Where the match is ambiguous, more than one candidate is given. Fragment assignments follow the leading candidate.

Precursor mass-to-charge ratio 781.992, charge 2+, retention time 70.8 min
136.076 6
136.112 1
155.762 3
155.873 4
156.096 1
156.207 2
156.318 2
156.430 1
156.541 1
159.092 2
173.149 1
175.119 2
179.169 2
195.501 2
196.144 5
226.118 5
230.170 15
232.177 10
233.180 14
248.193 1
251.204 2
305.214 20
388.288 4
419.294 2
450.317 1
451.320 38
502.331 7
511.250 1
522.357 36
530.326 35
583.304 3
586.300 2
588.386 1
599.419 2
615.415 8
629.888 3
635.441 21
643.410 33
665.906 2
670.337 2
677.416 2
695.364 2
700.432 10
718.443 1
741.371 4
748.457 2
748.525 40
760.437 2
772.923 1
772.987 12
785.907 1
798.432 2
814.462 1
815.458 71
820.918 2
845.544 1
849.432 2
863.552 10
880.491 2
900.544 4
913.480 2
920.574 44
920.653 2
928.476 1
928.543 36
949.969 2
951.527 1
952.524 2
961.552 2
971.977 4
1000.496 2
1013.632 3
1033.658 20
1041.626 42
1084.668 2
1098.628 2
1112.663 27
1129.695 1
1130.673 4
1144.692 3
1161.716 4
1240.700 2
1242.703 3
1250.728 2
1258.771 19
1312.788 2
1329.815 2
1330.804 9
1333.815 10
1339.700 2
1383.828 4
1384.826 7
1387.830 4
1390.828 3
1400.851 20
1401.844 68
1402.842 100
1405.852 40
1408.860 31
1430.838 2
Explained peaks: 451.32 = y1 +K[+304.2071], 522.36 = y2 +A, 635.44 = y3 +L, 748.53 = y4 +L, 863.55 = y5 +D, 920.57 = y6 +G, 1033.66 = y7 +L, 1161.72 = y8 +Q, 530.33 = b2 +[+304.2071]-PQ, 643.41 = b3 +L, 700.43 = b4 +G, 815.46 = b5 +D, 928.54 = b6 +L, 1041.63 = b7 +L, 1112.66 = b8 +A, 845.54 = y5-H2O, 1144.69 = y8-NH3, 798.43 = b5-NH3, 502.33 = a2, 615.42 = a3, 900.54 = a6, 1013.63 = a7, 1084.67 = a8, 772.99 = precursor-H2O++, 305.21 = whole tag
Peptide call: [+304.2071]-PQLGDLLAK[+304.2071] 0.99
Calculated mass: 1561.9689 Da
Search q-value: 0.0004
From protein: Arf-GAP with SH3 domain, ANK repeat and PH domain-containing protein 1 (Asap1, Q9QWY8)
Protein's organism: Mus musculus
Precursor neutral mass: 1561.969 Da
Order not shown by the fragments: none

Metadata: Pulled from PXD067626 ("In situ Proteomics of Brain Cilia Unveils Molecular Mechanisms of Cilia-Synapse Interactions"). This sample is of Mus musculus origin. Proteins were cut into peptides with trypsin. Fragmentation type: HCD.